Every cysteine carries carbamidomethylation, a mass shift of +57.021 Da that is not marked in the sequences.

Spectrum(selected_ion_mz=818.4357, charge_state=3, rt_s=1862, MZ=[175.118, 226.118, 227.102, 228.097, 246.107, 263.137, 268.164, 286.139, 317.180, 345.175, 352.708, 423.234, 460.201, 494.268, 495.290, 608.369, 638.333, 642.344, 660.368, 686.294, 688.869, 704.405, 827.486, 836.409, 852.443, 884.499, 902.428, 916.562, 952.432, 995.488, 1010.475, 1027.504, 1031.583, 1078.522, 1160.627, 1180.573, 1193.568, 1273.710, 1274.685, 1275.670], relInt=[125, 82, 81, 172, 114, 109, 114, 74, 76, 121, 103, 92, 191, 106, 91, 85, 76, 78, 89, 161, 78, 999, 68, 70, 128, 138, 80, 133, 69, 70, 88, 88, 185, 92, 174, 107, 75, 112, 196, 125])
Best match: SSAVDPEPQVK[Acetyl]LEDVLPLAFTR (99%)
Formula: C110H177N27O36 | Precursor mass error: +0.1 ppm | Share of listed intensity explained: 71% | Cleavages seen: 13 of 21 | Source protein: Heterochromatin protein 1-binding protein 3 (HP1BP3, Q5SSJ5) | Species: Homo sapiens | Order not shown by the fragments: S1-A3, P6-E7, P8-V10, V15-L16, P17-L18, F20-T21
Marked peaks:
175.118 y1
226.118 int(PQ)
227.102 int(PE)
228.097 b3-H2O
246.107 b3
286.139 int(AVD)
317.180 a4
345.175 b4
352.708 y6++
423.234 y3
460.201 b5
494.268 y4
495.290 int(PQVK[Acetyl])
608.369 int(PQVK[Acetyl]L)
638.333 b12-H2O++
686.294 b7
704.405 y6
884.499 y15++
916.562 y8
1010.475 b10
1031.583 y9
1160.627 y10
1180.573 b11
1273.710 y11

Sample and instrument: Sample from Homo sapiens. Experimental condition: run type: fraction series; strain: Jurkat; material: cell lysate; extract: ubiquitinated peptides (COFRADIC enrichment); method: Q Exactive. Digestion: trypsin. Fragmented by HCD.